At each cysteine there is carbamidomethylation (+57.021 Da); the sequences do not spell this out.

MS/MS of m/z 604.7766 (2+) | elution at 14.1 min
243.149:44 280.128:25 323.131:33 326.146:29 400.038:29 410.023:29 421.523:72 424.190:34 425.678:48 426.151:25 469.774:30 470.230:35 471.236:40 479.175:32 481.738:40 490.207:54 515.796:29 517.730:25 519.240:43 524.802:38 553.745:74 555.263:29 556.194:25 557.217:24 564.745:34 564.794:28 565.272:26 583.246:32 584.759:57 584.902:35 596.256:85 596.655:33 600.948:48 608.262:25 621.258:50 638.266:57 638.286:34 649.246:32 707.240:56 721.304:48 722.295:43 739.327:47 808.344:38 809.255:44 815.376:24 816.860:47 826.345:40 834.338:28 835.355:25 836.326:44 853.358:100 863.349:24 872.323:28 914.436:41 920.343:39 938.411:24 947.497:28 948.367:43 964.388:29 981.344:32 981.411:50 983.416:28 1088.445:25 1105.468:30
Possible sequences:
  NLQNTDN(+0.98)KFN [highly likely]
  NLQNTDNKFN(+0.98) [less likely]
These differ only in where the modification sits.
Precursor error: -6.8 ppm; Backbone bonds with an ion: 5 of 9; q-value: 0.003; Neutral mass: 1207.539 Da; Residues whose order the peaks leave open: N1-L2, D6-K8, F9-N10
Peak annotations for the first candidate: y7 853.358; precursor-NH3++ 596.256; y5-NH3 621.258; y8 981.411; y6-H2O 721.304; y6 739.327; y7-NH3 836.326; y6-NH3 722.295; b4 470.230; y5 638.286; y8-NH3 964.388; y2 280.128; y7-H2O 835.355

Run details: The sample derives from Rattus norvegicus. Experimental condition: material: primary oligodendrocyte culture cells; treatment: anti-PAK1 immunoprecipitation; time: 4 days in vitro; extract: PAK1 immunoprecipitate, in-gel trypsin digest. The protein sample was treated with trypsin for digestion. Recorded on timsTOF Pro.